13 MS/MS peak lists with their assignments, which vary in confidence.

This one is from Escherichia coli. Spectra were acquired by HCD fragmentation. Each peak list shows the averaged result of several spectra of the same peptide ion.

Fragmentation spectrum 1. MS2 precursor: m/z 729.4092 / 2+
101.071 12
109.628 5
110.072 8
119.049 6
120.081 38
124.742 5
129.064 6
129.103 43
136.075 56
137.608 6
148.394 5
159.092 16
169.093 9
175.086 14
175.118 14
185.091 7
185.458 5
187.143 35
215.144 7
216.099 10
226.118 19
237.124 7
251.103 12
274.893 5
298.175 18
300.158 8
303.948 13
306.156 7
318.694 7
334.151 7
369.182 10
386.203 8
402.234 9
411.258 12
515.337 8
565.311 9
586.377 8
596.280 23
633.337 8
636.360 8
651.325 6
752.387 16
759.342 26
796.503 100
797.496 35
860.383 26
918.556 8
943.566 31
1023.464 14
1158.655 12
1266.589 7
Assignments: 175.118 y1, 402.234 y3, 515.337 y4, 586.377 y5, 796.503 y7, 943.566 y8, 1158.655 y10, 636.360 y11++, 300.158 b3, 759.342 b7, 369.182 b4-H2O, 101.071 immonium Q, 120.081 immonium F, 797.496 y7 iso1
Best candidate: ADLSQFPIALVQR
Chance of being right: 0.99
Residues whose order the peaks leave open: A1-D2, S4-Q5, V11-Q12

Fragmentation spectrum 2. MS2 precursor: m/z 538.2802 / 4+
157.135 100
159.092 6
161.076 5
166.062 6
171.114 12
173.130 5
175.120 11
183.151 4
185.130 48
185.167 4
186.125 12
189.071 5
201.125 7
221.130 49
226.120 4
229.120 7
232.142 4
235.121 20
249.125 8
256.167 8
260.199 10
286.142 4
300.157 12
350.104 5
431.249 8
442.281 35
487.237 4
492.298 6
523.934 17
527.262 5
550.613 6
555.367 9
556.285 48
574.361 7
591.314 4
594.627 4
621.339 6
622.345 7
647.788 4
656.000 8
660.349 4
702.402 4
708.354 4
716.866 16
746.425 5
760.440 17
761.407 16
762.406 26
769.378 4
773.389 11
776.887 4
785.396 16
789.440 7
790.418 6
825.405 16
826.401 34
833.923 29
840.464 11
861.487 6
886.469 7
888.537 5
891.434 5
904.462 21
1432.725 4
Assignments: 260.199 y2, 574.361 y5, 760.440 y6, 888.537 y7, 1432.725 y12, 716.866 y12++, 785.396 y13++, 523.934 y13+++, 833.923 y14++, 556.285 y14+++, 891.434 y15++, 594.627 y15+++, 656.000 y17+++, 185.130 b2, 256.167 b3, 708.354 y12-NH3++, 776.887 y13-NH3++, 825.405 y14-NH3++, 157.135 a2, 173.130 int(SL-CO), 201.125 int(SL), 229.120 int(LD), 235.121 int(PH), 300.157 int(ALD), 159.092 immonium W
Best candidate: ALALDPHNSNNDKWNSLLK
Chance of being right: 0.99
Residues whose order the peaks leave open: A1-L2, N8-D12, N15-L17, L18-K19

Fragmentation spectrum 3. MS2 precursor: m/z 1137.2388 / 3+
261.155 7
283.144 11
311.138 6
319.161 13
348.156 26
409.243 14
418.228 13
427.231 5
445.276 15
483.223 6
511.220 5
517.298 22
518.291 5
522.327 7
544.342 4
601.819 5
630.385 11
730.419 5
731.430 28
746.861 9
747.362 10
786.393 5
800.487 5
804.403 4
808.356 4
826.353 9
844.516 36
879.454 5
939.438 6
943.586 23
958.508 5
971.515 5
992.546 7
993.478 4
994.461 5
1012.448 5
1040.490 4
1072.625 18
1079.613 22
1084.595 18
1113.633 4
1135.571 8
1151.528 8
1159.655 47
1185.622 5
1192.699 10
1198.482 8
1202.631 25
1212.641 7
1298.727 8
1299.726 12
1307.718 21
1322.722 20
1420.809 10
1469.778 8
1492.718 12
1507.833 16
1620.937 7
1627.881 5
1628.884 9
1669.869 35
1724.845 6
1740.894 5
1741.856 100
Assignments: 319.161 y3, 418.228 y4, 517.298 y5, 630.385 y6, 731.430 y7, 844.516 y8, 943.586 y9, 1072.625 y10, 1159.655 y11, 1322.722 y12, 1469.778 y13, 1669.869 y15, 409.243 b4-H2O, 1151.528 b10-NH3, 348.156 int(AEF), 511.220 int(AEFY)
Best candidate: AIELDHDKVM[Oxidation]NMQAKAEFYSEVLTIVVDGK
Chance of being right: 0.45
Next best: AIELDHDKVMNM[Oxidation]QAKAEFYSEVLTIVVDGK (0.45)

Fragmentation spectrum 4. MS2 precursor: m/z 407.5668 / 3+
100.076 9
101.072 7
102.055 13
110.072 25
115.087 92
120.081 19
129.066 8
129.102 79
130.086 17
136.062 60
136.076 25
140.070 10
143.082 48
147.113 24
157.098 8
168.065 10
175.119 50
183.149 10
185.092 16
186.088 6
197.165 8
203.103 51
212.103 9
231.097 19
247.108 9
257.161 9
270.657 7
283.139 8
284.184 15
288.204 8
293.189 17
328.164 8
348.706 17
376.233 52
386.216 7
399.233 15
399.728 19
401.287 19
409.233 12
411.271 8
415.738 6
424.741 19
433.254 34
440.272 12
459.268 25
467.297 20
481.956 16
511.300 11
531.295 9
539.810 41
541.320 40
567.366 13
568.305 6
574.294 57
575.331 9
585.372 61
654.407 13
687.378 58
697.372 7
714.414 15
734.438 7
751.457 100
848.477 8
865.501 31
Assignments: 175.119 y1, 440.272 y3, 541.320 y4, 654.407 y5, 751.457 y6, 376.233 y6++, 865.501 y7, 433.254 y7++, 511.300 y9++, 539.810 y10++, 575.331 y11++, 143.082 b2, 734.438 y6-NH3, 848.477 y7-NH3, 424.741 y7-NH3++, 531.295 y10-NH3++, 115.087 a2, 101.072 int(AG-CO), 129.066 int(AG), 129.102 int(GV-CO), 157.098 int(GV), 186.088 int(AGG), 212.103 int(NP), 328.164 int(GGVN), 110.072 immonium H
Best candidate: AAGGVNPLTHKR
Chance of being right: 0.99
Residues whose order the peaks leave open: G4-V5, H10-K11

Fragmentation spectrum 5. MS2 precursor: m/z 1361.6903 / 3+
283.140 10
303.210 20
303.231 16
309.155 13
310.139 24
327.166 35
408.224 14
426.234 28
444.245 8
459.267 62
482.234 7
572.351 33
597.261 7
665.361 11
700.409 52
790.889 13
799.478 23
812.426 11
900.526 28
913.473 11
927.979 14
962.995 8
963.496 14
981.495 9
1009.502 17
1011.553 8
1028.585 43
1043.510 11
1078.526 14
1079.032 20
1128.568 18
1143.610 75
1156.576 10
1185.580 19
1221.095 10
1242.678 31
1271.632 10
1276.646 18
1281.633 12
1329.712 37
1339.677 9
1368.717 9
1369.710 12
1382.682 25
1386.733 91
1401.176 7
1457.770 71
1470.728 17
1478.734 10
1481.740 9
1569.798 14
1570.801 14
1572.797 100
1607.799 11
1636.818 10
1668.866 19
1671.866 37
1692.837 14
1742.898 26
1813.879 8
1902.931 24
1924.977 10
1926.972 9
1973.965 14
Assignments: 459.267 y4, 572.351 y5, 700.409 y6, 799.478 y7, 900.526 y8, 1028.585 y9, 1143.610 y10, 1242.678 y11, 1329.712 y12, 665.361 y12++, 1386.733 y13, 1457.770 y14, 1572.797 y15, 1671.866 y16, 1742.898 y17, 1902.931 y18, 1973.965 y19, 1692.837 y33++, 1276.646 y38+++, 913.473 b19++, 1470.728 b31++, 1011.553 y9-NH3, 1368.717 y13-H2O, 1369.710 y13-NH3
Best candidate: ALAAATTVN[Deamidated]GGTVHFKGEVVNAAC[Carbamidomethyl]AVDAGSVDQTVQLGQVR
Chance of being right: 0.98
Residues whose order the peaks leave open: A1-A3, A4-V8, N9-V19, V20-A22, G38-R41

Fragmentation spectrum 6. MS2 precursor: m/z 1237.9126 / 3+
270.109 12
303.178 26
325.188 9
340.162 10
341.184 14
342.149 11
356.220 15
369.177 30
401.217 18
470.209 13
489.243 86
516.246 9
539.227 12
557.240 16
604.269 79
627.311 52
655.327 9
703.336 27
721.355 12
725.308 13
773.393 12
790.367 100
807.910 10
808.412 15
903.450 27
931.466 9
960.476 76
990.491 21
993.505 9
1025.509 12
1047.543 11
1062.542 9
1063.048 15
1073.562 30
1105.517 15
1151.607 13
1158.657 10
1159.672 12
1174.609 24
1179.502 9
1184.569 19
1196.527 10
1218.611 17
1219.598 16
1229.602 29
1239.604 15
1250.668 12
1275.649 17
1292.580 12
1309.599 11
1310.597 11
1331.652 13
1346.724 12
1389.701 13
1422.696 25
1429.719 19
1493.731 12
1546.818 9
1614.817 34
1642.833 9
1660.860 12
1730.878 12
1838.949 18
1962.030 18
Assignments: 303.178 y2, 489.243 y4, 604.269 y5, 703.336 y6, 790.367 y7, 903.450 y8, 960.476 y9, 1073.562 y10, 1174.609 y11, 1275.649 y12, 1389.701 y13, 1614.817 y15, 807.910 y15++, 1309.599 b12, 270.109 int(GDP), 340.162 int(PQN), 369.177 int(PAAE), 516.246 int(PAAEF), 808.412 y15++ iso1, 1310.597 b12 iso1
Best candidate: AFDNSC[Carbamidomethyl]PLSGFIPAAEFTGDPQNTTLGLSVN[Deamidated]GEQR
Chance of being right: 0.90
Residues whose order the peaks leave open: A1-I12, P13-D20, P21-Q22, G32-E33, Q34-R35

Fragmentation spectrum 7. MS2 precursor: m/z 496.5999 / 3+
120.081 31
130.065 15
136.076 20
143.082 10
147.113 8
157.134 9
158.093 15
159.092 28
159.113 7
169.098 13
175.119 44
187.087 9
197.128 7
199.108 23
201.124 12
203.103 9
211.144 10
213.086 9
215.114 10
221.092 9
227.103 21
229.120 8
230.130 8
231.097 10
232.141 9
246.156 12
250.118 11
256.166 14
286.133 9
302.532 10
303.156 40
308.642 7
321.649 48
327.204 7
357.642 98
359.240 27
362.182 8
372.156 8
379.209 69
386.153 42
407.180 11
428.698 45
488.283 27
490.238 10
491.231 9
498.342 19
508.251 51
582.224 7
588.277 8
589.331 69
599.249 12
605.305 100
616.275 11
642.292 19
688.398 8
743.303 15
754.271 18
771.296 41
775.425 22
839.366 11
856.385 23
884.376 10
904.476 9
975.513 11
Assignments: 175.119 y1, 246.156 y2, 359.240 y3, 488.283 y4, 589.331 y5, 688.398 y6, 775.425 y7, 904.476 y8, 975.513 y9, 143.082 b2, 256.166 b3, 327.204 b4, 158.093 y1-NH3, 379.209 y7-H2O++, 159.092 immonium W
Best candidate: AALAWAESVTEIAR
Chance of being right: 0.99
Residues whose order the peaks leave open: none

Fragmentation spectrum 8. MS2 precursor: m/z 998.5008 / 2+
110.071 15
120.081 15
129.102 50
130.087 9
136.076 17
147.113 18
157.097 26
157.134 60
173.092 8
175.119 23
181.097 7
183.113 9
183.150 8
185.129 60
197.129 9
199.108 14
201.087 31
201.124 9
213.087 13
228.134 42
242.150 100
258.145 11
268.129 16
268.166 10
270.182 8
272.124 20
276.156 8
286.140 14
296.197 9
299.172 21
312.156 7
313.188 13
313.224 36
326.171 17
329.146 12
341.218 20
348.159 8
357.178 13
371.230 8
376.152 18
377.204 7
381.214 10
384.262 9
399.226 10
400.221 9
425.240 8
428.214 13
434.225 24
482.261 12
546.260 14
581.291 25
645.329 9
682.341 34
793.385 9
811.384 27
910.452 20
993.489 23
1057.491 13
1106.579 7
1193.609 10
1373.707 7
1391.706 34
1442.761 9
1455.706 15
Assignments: 147.113 y1, 276.156 y2, 377.204 y3, 434.225 y4, 581.291 y5, 682.341 y6, 811.384 y7, 910.452 y8, 1057.491 y9, 1455.706 y13, 185.129 b2, 242.150 b3, 341.218 b4, 129.102 y1-H2O, 130.087 y1-NH3, 258.145 y2-H2O, 993.489 y9-CH4SO, 1106.579 y10-CH4SO, 1193.609 y11-CH4SO, 1391.706 y13-CH4SO, 157.134 a2, 313.224 a4, 157.097 int(GV), 173.092 int(AE-CO), 181.097 int(PT-H2O), 183.113 int(SI-H2O), 199.108 int(PT), 201.087 int(AE), 201.124 int(SI), 228.134 int(GVA), 268.129 int(PTS-H2O), 270.182 int(IGV), 286.140 int(PTS), 348.159 int(SIM[Oxidation]), 357.178 int(GVAE), 376.152 int(M[Oxidation]VE), 399.226 int(PTSI), 546.260 int(PTSIM[Oxidation]), 645.329 int(PTSIM[Oxidation]V), 120.081 immonium F
Best candidate: AIGVAEPTSIM[Oxidation]VETFGTEK
Chance of being right: 0.99
Residues whose order the peaks leave open: A1-I2, A5-E6, P7-I10

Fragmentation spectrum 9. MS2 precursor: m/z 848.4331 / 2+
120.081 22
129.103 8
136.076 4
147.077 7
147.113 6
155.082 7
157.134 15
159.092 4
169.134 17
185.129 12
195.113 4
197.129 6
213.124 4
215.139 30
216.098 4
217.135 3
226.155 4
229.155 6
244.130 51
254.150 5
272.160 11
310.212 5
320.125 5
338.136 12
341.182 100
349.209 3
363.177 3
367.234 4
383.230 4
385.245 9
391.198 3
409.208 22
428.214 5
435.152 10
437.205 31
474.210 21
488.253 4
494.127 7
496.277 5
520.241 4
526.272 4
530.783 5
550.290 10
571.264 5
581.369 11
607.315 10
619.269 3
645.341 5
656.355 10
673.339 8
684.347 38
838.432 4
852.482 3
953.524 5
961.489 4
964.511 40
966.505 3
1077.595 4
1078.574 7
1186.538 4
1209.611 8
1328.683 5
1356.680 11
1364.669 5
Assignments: 147.113 y1, 349.209 y3, 496.277 y4, 964.511 y9, 1077.595 y10, 1364.669 y13, 185.129 b2, 619.269 b6, 129.103 y1-H2O, 530.783 y10-NH3++, 157.134 a2, 120.081 immonium F
Best candidate: AIFGDDLPGNSLFTTK
Chance of being right: 0.90
Residues whose order the peaks leave open: A1-I2, G4-D6, P8-L12

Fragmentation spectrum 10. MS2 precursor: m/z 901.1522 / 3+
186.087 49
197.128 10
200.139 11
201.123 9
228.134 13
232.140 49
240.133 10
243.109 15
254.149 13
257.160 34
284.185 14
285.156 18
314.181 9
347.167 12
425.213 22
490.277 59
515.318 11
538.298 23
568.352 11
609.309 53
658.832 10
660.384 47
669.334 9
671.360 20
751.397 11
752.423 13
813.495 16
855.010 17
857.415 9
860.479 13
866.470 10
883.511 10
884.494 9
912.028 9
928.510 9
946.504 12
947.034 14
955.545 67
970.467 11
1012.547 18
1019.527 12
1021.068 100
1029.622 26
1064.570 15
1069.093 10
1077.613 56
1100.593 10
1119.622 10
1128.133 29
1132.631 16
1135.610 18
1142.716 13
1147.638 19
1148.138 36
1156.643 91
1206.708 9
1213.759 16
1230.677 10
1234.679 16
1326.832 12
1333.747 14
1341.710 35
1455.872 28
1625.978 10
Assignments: 200.139 b2, 257.160 b3, 568.352 b12++, 1206.708 b13, 1128.133 y21-H2O++, 240.133 b3-NH3
Best candidate: AKGATGRPVALLAQFLLNRAGFN[Deamidated]GEE
Chance of being right: 0.35
Next best: AKGATGRPVALLAQFLLN[Deamidated]RAGFNGEE (0.25); none of these (0.40)

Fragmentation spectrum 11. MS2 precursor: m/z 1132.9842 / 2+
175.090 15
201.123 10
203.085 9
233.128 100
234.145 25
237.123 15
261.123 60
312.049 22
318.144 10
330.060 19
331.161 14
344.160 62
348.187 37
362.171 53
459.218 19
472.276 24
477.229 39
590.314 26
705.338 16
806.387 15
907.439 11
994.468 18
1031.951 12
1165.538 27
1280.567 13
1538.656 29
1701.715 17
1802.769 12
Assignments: 234.145 y2, 348.187 y3, 477.229 y4, 590.314 y5, 705.338 y6, 806.387 y7, 907.439 y8, 994.468 y9, 1165.538 y11, 1280.567 y12, 1538.656 y15, 1701.715 y16, 1802.769 y17, 1031.951 y19++, 203.085 b2, 331.161 y3-NH3, 459.218 y4-H2O, 175.090 a2, 233.128 int(PY-CO), 261.123 int(PY), 344.160 int(PYT-H2O), 362.171 int(PYT)
Best candidate: AMPYTYGSNDGNSTTDIENSK
Chance of being right: 0.99
Residues whose order the peaks leave open: A1-M2, P3-Y4, G7-N9, G11-N12, S20-K21

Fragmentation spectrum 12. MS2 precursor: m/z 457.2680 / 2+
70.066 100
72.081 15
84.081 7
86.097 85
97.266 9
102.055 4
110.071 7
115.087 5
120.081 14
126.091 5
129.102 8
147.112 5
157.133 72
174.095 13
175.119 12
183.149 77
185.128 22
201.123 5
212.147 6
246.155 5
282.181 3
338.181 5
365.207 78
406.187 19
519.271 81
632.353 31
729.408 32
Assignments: 175.119 y1, 246.155 y2, 406.187 y3, 519.271 y4, 632.353 y5, 729.408 y6, 365.207 y6++, 185.128 b2, 282.181 b3, 157.133 a2, 70.066 immonium P, 86.097 immonium L/I
Best candidate: ALPLLC[Carbamidomethyl]AR
Chance of being right: 0.99
Residues whose order the peaks leave open: A1-L2

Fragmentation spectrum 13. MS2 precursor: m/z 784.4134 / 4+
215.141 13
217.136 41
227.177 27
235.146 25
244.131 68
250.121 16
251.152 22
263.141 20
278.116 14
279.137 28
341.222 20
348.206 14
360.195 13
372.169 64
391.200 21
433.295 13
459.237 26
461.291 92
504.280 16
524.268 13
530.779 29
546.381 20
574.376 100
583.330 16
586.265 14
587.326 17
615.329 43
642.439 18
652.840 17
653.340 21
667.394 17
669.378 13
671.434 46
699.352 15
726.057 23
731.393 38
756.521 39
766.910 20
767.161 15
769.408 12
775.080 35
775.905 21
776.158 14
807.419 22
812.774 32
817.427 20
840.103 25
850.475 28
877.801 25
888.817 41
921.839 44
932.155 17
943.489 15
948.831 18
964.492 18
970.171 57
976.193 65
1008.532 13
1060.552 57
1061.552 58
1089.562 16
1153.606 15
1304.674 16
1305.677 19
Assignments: 524.268 y9++, 726.057 y19+++, 775.080 y20+++, 812.774 y21+++, 850.475 y22+++, 888.817 y23+++, 921.839 y24+++, 976.193 y25+++, 372.169 b3, 586.265 b5, 699.352 b6, 1153.606 y20-NH3++
Best candidate: AHYVDIIFGPQTLHRLPEMINSVRGDR
Chance of being right: 0.90
Residues whose order the peaks leave open: A1-H2, G9-E18, M19-R27